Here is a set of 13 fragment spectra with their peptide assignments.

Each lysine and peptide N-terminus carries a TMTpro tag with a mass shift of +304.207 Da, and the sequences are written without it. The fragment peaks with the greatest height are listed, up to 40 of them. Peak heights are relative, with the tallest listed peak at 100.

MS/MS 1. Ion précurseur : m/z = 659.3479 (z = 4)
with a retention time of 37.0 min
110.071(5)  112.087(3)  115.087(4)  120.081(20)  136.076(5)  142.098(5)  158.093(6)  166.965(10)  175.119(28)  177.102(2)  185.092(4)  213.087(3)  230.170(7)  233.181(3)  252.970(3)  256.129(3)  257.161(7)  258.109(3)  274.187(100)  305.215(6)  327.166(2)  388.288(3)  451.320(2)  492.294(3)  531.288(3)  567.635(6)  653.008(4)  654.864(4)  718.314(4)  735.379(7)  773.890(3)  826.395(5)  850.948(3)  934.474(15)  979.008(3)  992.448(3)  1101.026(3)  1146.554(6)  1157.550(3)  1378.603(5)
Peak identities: 175.119 -> y(1), 274.187 -> y(2), 531.288 -> y(5), 735.379 -> y(7), 934.474 -> y(9), 1146.554 -> y(11), 826.395 -> y(15)^2+, 492.294 -> b(3)^2+, 850.948 -> b(9)^2+, 567.635 -> b(9)^3+, 979.008 -> b(12)^2+, 653.008 -> b(12)^3+, 158.093 -> y(1)-NH3, 257.161 -> y(2)-NH3, 654.864 -> b(6)-NH3^2+, 185.092 -> int. PD-CO, 213.087 -> int. PD, 258.109 -> int. AAD, 112.087 -> imm R-NH3, 120.081 -> imm F, 136.076 -> imm Y, 305.215 -> intact tag
Sequence: KMDGREYPDAQGFAADVR, probability 90%
Taxon: Homo sapiens
Order not fixed by the main ion series: K1-D3, G4-Y7, P8-D9, A10-Q11, A14-D16

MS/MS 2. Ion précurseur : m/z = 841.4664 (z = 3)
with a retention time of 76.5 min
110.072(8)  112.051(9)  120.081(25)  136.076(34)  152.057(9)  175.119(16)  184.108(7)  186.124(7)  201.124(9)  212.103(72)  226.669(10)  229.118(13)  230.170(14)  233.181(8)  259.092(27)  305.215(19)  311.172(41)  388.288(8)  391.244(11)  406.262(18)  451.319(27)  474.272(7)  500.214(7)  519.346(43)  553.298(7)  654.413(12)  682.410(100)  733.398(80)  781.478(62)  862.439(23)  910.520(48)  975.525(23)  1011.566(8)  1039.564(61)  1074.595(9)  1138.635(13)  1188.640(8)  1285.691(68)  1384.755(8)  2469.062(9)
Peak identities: 175.119 -> y(1), 733.398 -> y(7), 862.439 -> y(8), 975.525 -> y(9), 1074.595 -> y(10), 1188.640 -> y(11), 1285.691 -> y(12), 1384.755 -> y(13), 406.262 -> b(1), 519.346 -> b(2), 682.410 -> b(3), 781.478 -> b(4), 910.520 -> b(5), 1039.564 -> b(6), 1138.635 -> b(7), 654.413 -> a(3), 1011.566 -> a(6), 184.108 -> int. PN-CO, 201.124 -> int. VE-CO, 212.103 -> int. PN, 229.118 -> int. VE, 259.092 -> int. EE, 311.172 -> int. VPN, 553.298 -> int. PNVIE, 120.081 -> imm F, 136.076 -> imm Y, 305.215 -> intact tag
Sequence: TLYVEEVVPNVIEPSFGLGR, probability 99%
Taxon: Homo sapiens
Order not fixed by the main ion series: P14-G19

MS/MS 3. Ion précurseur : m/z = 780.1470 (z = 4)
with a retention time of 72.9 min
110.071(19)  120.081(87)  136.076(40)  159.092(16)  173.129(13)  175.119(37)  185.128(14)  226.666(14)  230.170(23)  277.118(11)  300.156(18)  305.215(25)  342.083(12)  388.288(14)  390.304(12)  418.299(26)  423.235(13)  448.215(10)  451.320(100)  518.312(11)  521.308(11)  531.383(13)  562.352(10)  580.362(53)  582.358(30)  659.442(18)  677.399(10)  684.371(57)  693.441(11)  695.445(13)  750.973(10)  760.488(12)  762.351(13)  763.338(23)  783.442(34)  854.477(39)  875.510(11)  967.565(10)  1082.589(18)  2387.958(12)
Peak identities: 451.320 -> y(1), 580.362 -> y(2), 693.441 -> y(3), 418.299 -> b(1), 521.308 -> b(2), 684.371 -> b(3), 783.442 -> b(4), 854.477 -> b(5), 967.565 -> b(6), 1082.589 -> b(7), 562.352 -> y(2)-H2O, 390.304 -> a(1), 185.128 -> int. AL, 277.118 -> int. FE, 300.156 -> int. ALD, 120.081 -> imm F, 136.076 -> imm Y, 305.215 -> intact tag
Sequence: LCYVALDFEQEM(+15.99)ATAASSSSLEK, probability 90%
Order not fixed by the main ion series: F8-S20

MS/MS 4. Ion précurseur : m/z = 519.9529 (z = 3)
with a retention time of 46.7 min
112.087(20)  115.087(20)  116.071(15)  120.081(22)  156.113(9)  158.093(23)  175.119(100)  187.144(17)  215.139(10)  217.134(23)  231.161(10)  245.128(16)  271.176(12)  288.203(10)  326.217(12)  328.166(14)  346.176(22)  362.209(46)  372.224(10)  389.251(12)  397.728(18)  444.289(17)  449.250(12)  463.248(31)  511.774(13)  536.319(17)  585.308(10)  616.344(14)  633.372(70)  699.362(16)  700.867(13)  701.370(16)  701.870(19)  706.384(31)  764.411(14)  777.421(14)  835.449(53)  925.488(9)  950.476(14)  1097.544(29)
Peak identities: 175.119 -> y(1), 288.203 -> y(2), 389.251 -> y(3), 536.319 -> y(4), 633.372 -> y(5), 764.411 -> y(6), 835.449 -> y(7), 950.476 -> y(8), 1097.544 -> y(9), 231.161 -> b(1)^2+, 362.209 -> b(3)^2+, 397.728 -> b(4)^2+, 925.488 -> b(5), 463.248 -> b(5)^2+, 511.774 -> b(6)^2+, 585.308 -> b(7)^2+, 158.093 -> y(1)-NH3, 271.176 -> y(2)-NH3, 372.224 -> y(3)-NH3, 616.344 -> y(5)-NH3, 706.384 -> b(3)-NH3, 777.421 -> b(4)-NH3, 187.144 -> int. TL-CO, 215.139 -> int. TL, 217.134 -> int. PF-CO, 245.128 -> int. PF, 328.166 -> int. PFT-H2O, 346.176 -> int. PFT, 112.087 -> imm R-NH3, 120.081 -> imm F
Sequence: RFDAMPFTLR, probability 99%
Taxon: Homo sapiens
Order not fixed by the main ion series: none

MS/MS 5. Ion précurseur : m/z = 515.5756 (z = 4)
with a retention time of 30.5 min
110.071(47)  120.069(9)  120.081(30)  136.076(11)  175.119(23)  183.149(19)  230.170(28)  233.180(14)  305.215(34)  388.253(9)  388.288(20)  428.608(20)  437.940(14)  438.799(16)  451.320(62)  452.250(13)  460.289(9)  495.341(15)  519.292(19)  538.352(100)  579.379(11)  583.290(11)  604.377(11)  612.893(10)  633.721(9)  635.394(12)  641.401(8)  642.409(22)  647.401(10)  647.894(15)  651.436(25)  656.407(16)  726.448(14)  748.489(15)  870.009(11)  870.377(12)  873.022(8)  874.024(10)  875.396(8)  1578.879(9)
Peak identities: 451.320 -> y(1), 538.352 -> y(2), 651.436 -> y(3), 748.489 -> y(4), 612.893 -> b(5)^2+, 656.407 -> b(6)^2+, 437.940 -> b(6)^3+, 438.799 -> b(2)-NH3^2+, 495.341 -> b(3)-NH3^2+, 604.377 -> b(5)-NH3^2+, 647.401 -> b(6)-H2O^2+, 647.894 -> b(6)-NH3^2+, 305.215 -> intact tag
Sequence: RKIMSSPLSK, probability 99%
Order not fixed by the main ion series: R1-S5

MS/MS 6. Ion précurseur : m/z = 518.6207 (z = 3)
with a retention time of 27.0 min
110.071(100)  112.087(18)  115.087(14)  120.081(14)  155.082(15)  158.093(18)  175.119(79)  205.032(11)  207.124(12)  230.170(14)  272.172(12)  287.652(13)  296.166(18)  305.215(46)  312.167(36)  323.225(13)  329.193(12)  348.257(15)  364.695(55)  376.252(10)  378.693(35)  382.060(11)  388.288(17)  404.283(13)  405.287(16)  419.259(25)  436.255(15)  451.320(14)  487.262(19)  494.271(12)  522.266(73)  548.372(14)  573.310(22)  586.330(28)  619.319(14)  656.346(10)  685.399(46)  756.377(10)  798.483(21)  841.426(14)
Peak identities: 175.119 -> y(1), 329.193 -> y(3), 487.262 -> y(5), 586.330 -> y(6), 685.399 -> y(7), 798.483 -> y(8), 419.259 -> b(1), 522.266 -> b(2), 619.319 -> b(3), 756.377 -> b(4), 378.693 -> b(4)^2+, 158.093 -> y(1)-NH3, 312.167 -> y(3)-NH3, 494.271 -> a(2), 155.082 -> int. PG, 110.071 -> imm H, 112.087 -> imm R-NH3, 305.215 -> intact tag
Sequence: NCPHIVVGTPGR, probability 99%
Taxon: Homo sapiens
Order not fixed by the main ion series: G8-T9, P10-G11

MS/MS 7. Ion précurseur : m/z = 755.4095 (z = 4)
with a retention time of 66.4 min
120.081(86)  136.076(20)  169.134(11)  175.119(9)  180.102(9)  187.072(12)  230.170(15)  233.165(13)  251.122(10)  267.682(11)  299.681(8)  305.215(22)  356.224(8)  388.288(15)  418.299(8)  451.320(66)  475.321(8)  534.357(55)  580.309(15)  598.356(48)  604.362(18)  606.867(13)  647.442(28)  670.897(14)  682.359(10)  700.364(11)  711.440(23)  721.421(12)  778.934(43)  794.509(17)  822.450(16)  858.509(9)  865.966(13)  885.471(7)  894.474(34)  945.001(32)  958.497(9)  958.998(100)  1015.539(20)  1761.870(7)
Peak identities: 451.320 -> y(1), 598.356 -> y(2), 299.681 -> y(2)^2+, 711.440 -> y(3), 356.224 -> y(3)^2+, 858.509 -> y(4), 475.321 -> b(2), 604.362 -> b(3), 606.867 -> b(8)^2+, 670.897 -> b(10)^2+, 721.421 -> b(11)^2+, 778.934 -> b(12)^2+, 822.450 -> b(13)^2+, 865.966 -> b(14)^2+, 894.474 -> b(15)^2+, 958.998 -> b(16)^2+, 1015.539 -> b(17)^2+, 534.357 -> y(2)-CH4SO, 267.682 -> y(2)-CH4SO^2+, 647.442 -> y(3)-CH4SO, 794.509 -> y(4)-CH4SO, 885.471 -> b(15)-H2O^2+, 187.072 -> int. GE, 120.081 -> imm F, 305.215 -> intact tag
Sequence: GLEPERIIGATDSSGELMFLM(+15.99)K, probability 99%
Taxon: Homo sapiens
Order not fixed by the main ion series: G1-L2, P4-I8, G9-A10

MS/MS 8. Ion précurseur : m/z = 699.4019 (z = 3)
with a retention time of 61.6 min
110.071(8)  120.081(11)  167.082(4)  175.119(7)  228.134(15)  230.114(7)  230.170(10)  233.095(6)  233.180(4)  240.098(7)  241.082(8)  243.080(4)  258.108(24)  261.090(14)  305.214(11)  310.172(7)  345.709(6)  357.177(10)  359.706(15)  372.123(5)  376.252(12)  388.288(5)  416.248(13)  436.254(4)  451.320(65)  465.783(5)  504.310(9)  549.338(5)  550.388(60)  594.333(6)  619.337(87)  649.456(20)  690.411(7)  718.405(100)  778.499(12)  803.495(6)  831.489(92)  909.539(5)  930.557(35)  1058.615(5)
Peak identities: 451.320 -> y(1), 550.388 -> y(2), 649.456 -> y(3), 778.499 -> y(4), 909.539 -> y(5), 376.252 -> b(1), 504.310 -> b(2), 619.337 -> b(3), 718.405 -> b(4), 831.489 -> b(5), 930.557 -> b(6), 1058.615 -> b(7), 690.411 -> a(4), 803.495 -> a(5), 228.134 -> int. VQ, 230.114 -> int. QE-CO, 233.095 -> int. EM-CO, 240.098 -> int. QE-H2O, 243.080 -> int. EM-H2O, 258.108 -> int. QE, 261.090 -> int. EM, 357.177 -> int. VQE, 305.214 -> intact tag
Sequence: AQDVLVQEMEVVK, probability 99%
Taxon: Homo sapiens
Order not fixed by the main ion series: none

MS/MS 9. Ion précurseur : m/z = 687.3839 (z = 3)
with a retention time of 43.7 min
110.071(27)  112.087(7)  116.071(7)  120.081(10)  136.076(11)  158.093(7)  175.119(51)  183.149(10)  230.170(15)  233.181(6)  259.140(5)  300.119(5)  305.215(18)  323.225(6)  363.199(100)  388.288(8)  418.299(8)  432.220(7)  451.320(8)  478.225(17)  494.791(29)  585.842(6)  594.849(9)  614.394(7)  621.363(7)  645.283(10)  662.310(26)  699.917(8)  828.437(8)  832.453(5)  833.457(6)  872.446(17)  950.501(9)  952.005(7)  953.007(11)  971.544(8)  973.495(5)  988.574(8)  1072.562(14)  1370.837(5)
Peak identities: 175.119 -> y(1), 363.199 -> y(3), 478.225 -> y(4), 662.310 -> y(6), 872.446 -> y(8), 973.495 -> y(9), 1072.562 -> y(10), 418.299 -> b(1), 988.574 -> b(6), 494.791 -> b(6)^2+, 594.849 -> b(8)^2+, 699.917 -> b(10)^2+, 158.093 -> y(1)-NH3, 259.140 -> y(2)-NH3, 645.283 -> y(6)-NH3, 614.394 -> b(3)-NH3, 971.544 -> b(6)-NH3, 585.842 -> b(8)-H2O^2+, 300.119 -> int. PSD, 112.087 -> imm R-NH3, 305.215 -> intact tag
Sequence: IGRIEDVTPIPSDSTR, probability 99%
Taxon: Homo sapiens
Order not fixed by the main ion series: G2-D6, P9-I10, P11-S12, S14-T15

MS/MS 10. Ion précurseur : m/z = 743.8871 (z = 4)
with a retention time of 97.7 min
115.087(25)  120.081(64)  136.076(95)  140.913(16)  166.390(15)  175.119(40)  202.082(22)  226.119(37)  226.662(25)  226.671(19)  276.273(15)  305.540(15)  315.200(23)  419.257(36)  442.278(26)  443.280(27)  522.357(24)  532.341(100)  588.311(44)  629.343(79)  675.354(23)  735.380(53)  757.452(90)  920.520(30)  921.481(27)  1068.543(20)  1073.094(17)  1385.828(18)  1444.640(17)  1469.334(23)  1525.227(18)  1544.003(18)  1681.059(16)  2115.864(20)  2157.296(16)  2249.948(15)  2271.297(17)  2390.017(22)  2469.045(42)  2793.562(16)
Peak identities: 175.119 -> y(1), 588.311 -> y(5), 735.380 -> y(6), 921.481 -> y(8), 1068.543 -> y(9), 419.257 -> b(1), 532.341 -> b(2), 757.452 -> b(4), 920.520 -> b(5), 202.082 -> int. SN, 226.119 -> int. PQ, 120.081 -> imm F, 136.076 -> imm Y
Sequence: NLPQYVSNELLEEAFSVFGQVER, probability 90%
Taxon: Homo sapiens
Order not fixed by the main ion series: P3-Q4, V6-A14, S16-V17, G19-E22

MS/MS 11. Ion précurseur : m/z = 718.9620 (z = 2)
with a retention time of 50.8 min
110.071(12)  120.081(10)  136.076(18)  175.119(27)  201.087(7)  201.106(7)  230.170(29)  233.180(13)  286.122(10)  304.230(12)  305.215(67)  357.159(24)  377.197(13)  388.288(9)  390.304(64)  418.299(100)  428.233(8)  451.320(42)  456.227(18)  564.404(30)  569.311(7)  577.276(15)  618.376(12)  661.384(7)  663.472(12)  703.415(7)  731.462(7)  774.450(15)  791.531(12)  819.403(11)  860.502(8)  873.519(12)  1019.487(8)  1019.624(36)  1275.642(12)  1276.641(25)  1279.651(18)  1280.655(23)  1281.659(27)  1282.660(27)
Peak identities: 451.320 -> y(1), 564.404 -> y(2), 663.472 -> y(3), 791.531 -> y(5), 1019.624 -> y(7), 418.299 -> b(1), 703.415 -> b(4), 774.450 -> b(5), 873.519 -> b(6), 390.304 -> a(1), 286.122 -> int. PMG, 357.159 -> int. PMGA, 456.227 -> int. PMGAV, 569.311 -> int. PMGAVI, 305.215 -> intact tag
Sequence: LPMGAVIK, probability 99%
Taxon: Homo sapiens
Order not fixed by the main ion series: P2-M3

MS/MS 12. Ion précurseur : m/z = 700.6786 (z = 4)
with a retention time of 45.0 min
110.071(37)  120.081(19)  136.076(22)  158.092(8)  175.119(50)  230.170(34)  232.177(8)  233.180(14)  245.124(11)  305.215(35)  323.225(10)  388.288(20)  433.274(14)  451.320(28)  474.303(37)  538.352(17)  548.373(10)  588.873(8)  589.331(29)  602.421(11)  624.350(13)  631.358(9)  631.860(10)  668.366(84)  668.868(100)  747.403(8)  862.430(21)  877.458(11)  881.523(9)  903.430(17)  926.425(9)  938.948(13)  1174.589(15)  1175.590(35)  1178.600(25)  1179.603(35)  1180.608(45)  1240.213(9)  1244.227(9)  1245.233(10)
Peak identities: 175.119 -> y(1), 538.352 -> y(6)^2+, 588.873 -> y(7)^2+, 433.274 -> b(1), 158.092 -> y(1)-NH3, 305.215 -> intact tag
Sequence: QTGKTSIAIDTIINQKR, probability 90%
Taxon: Homo sapiens
Order not fixed by the main ion series: T2-D10, I12-K16

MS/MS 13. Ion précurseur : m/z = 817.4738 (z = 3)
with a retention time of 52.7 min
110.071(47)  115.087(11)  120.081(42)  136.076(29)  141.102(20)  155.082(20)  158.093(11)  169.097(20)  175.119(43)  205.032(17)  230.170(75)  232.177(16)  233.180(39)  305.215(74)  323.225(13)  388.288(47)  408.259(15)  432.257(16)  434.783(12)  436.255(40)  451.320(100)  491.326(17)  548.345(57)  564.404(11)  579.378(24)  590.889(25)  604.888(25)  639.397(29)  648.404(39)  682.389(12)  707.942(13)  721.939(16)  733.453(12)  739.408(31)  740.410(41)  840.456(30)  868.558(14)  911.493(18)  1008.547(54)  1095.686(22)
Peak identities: 451.320 -> y(1), 579.378 -> y(2), 682.389 -> y(3), 739.408 -> y(4), 840.456 -> y(5), 911.493 -> y(6), 1008.547 -> y(7), 436.255 -> b(1), 868.558 -> b(2), 434.783 -> b(2)^2+, 491.326 -> b(3)^2+, 1095.686 -> b(4), 548.345 -> b(4)^2+, 604.888 -> b(5)^2+, 648.404 -> b(6)^2+, 721.939 -> b(7)^2+, 639.397 -> b(6)-H2O^2+, 408.259 -> a(1), 141.102 -> int. PA-CO, 169.097 -> int. PA, 120.081 -> imm F, 305.215 -> intact tag
Sequence: MKLNISFPATGCQK, probability 99%
Taxon: Homo sapiens
Order not fixed by the main ion series: none

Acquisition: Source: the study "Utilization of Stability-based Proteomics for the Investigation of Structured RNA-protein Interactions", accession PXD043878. The sample was taken from Homo sapiens. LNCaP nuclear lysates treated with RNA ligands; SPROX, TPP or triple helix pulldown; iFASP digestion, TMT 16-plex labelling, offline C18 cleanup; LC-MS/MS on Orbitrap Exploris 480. Enzyme used for proteolysis: trypsin. How were the spectra acquired? On Orbitrap Exploris 480, using HCD.